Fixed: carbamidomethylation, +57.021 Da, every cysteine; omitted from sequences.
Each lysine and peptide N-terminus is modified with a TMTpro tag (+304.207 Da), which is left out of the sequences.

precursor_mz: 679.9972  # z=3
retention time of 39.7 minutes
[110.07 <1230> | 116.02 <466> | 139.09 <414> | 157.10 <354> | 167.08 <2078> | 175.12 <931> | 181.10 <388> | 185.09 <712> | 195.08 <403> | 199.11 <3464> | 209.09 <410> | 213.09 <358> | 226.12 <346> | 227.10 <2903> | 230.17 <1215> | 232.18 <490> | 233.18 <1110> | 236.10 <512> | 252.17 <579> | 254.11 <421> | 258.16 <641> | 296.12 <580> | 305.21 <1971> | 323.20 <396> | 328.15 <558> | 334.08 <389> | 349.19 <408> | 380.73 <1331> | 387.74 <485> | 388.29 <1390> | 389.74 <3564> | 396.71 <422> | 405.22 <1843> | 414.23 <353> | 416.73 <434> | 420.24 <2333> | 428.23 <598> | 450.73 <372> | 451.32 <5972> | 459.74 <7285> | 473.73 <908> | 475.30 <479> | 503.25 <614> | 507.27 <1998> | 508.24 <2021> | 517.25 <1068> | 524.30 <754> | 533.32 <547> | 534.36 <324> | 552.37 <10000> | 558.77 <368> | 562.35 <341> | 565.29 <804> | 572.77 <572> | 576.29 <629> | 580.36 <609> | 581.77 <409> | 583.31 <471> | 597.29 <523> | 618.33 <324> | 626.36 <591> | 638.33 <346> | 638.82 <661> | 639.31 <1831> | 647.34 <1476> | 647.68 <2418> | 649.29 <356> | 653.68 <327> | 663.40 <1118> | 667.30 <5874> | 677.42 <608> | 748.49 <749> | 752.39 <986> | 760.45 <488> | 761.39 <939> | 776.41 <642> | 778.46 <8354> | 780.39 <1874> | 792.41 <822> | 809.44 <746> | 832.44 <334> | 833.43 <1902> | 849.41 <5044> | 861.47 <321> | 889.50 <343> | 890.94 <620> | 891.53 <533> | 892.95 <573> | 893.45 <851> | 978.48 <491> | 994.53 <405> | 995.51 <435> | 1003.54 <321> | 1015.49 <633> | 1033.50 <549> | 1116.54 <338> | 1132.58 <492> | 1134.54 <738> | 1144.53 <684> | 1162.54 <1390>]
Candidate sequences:
1. DSCIS(ph)PSEPETK: 99%
Modifications: phosphorylation on S5; Chemical formula: C70[13C]14H139N16[15N]4O33PS; Calculated monoisotopic mass: 2036.9623 Da; Error: +3.7 ppm; Intensity explained: 58%; Backbone bonds with an ion: 8 of 11; Taxon: Homo sapiens; Stretches of unproven order: S5-P6, S7-E8, P9-E10
Annotated peaks:
- internal PS-CO, 157.10
- internal PS-H2O, 167.08
- internal PS, 185.09
- internal EP-CO, 199.11
- internal EP-H2O, 209.09
- internal EP, 227.10
- intact tag, 305.21
- internal PET, 328.15
- y_4-H2O^2, 380.73
- y_4^2, 389.74
- b_1, 420.24
- y_1, 451.32
- b_2, 507.27
- y_2-H2O, 534.36
- y_2, 552.37
- a_3, 639.31
- precursor-H3PO4^3, 647.34
- precursor-H3PO4^3 13C, 647.68
- b_3-H2O, 649.29
- y_3-H2O, 663.40
- b_3, 667.30
- a_4, 752.39
- y_4-H2O, 760.45
- y_4, 778.46
- b_4, 780.39
- b_5-H3PO4, 849.41
- y_5-H2O, 889.50
- y_6, 994.53
- b_7-H3PO4, 1033.50
- b_8-H3PO4, 1162.54

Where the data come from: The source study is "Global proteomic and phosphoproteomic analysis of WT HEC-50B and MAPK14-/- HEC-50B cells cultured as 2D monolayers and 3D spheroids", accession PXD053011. Organism(s): Homo sapiens. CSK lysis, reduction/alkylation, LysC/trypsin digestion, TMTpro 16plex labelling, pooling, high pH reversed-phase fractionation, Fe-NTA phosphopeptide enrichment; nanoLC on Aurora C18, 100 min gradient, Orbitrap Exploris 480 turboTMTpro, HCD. Experimental condition: strain: HEC-50B; material: cells; time: 12 days culture; extract: phosphopeptides (Fe-NTA enrichment); mixed conditions: wild type and MAPK14 knockout, 2D monolayer and 3D spheroid; fraction: 4. Enzyme: trypsin. Run on Orbitrap Exploris 480, fragmented with HCD.